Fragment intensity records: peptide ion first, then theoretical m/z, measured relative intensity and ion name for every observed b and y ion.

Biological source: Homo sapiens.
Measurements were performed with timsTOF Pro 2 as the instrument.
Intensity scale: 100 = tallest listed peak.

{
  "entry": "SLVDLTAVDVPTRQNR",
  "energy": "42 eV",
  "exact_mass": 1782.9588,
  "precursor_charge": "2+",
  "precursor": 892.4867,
  "m_z": [415.219,528.303,629.350,771.422,799.456,870.490,914.483,985.517,1609.854],
  "abundance": [72,100,23,21,51,94,23,64,53],
  "assignment": ["b4","b5","b6","y6","b8","y7","b9","y8","b15"]
}

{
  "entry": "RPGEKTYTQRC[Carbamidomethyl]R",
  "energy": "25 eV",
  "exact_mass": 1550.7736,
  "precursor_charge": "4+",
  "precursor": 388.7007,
  "m_z": [311.183,335.150,360.682,440.225,442.214,467.243,491.251,492.738,556.785,568.320,619.309,883.420],
  "abundance": [100,24,78,55,62,25,35,53,11,26,22,28],
  "assignment": ["b3","y2","y5++","b4","y6++","b8++","y3","y7++","y8++","b5","y4","y6"]
}

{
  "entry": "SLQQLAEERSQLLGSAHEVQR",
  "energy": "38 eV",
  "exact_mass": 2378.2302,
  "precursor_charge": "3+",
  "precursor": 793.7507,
  "m_z": [201.123,266.148,303.178,329.182,334.677,402.246,413.712,442.223,457.241,498.765,528.278,531.289,555.307,570.325,571.794,635.823,641.362,668.347,692.365,739.385,740.903,748.907,770.404,777.418,805.424,869.945,883.438,905.464,924.982,962.006,996.522,1026.035,1055.548,1090.064,1103.067,1109.606,1237.665,1324.697,1383.723,1496.807],
  "abundance": [14,27,26,100,60,39,59,58,80,12,35,30,66,51,51,12,15,69,30,50,32,74,27,25,25,31,27,74,26,54,69,66,29,91,61,69,29,27,12,56],
  "assignment": ["b2","y4++","y2","b3","y5++","y3","y7++","y8++","b4","y9++","b9++","y4","y10++","b5","b10++","b11++","b6","y5","b12++","y6","y13++","b13++","b7","b14++","y14++","y15++","y8","y16++","b17++","y17++","y9","y18++","b9","y19++","b20++","y10","y11","y12","b12","b13"]
}

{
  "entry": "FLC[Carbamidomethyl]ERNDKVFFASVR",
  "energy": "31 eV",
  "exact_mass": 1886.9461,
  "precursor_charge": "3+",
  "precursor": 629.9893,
  "m_z": [261.160,361.219,421.190,432.257,532.253,579.325,581.787,655.322,706.334,726.393,734.389,814.404,870.946,935.404,1063.499,1162.567],
  "abundance": [12,27,32,65,29,76,81,34,49,100,54,41,60,71,49,31],
  "assignment": ["b2","y3","b3","y4","b8++","y5","b9++","b10++","b5","y6","y12++","y13++","y14++","b7","b8","b9"]
}

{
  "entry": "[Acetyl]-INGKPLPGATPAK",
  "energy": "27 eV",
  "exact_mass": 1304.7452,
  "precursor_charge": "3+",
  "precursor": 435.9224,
  "m_z": [270.145,315.203,327.166,333.203,377.727,381.729,410.240,455.261,487.287,490.300,496.282,518.811,641.362,665.398,851.499],
  "abundance": [50,100,14,45,52,33,51,34,26,29,51,73,25,77,25],
  "assignment": ["b2","y3","b3","b6++","y8++","b7++","b8++","b4","y5","y10++","b10++","y11++","y7","b6","y9"]
}